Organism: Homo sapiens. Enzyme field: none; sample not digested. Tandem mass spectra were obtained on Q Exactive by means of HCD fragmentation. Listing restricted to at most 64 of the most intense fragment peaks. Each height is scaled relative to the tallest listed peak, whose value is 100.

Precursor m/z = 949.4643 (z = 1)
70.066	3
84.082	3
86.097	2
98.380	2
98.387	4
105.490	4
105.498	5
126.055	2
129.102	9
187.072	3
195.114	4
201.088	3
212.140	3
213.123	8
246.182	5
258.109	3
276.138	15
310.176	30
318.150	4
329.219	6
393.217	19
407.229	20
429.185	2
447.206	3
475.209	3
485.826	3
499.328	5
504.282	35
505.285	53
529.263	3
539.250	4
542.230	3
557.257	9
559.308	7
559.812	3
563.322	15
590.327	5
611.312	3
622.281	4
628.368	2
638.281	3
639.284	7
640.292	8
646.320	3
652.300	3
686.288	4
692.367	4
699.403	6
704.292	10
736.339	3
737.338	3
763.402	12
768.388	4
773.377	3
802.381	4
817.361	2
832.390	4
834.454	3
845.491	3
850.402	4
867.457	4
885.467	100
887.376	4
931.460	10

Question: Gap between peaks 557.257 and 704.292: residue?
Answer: Subtraction gives 147.035, which matches the residue mass of methionine (M) with oxidation (147.035).

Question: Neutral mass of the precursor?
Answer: 948.457 Da, where the mass equals 1 times (m/z − 1.00728).

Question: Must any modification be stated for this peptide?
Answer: Yes. Modification entry: oxidation on M7.

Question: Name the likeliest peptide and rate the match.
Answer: GEAEGLM[+15.9949]KV (0.99)

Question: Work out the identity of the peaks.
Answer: imm(K-17) (84.082), imm(L/I) (86.097), b2 (187.072), y2 (246.182), b3 (258.109), y3-64 (329.219), y3 (393.217), y5-64 (499.328), a6 (529.263), b6-18 (539.250), b6 (557.257), y5 (563.322), y6-64 (628.368), b7-64 (640.292), b7-18 (686.288), y6 (692.367), y7-64 (699.403), b7 (704.292), y7 (763.402), b8-64 (768.388), b8 (832.390), parent-64 (885.467), parent-18 (931.460)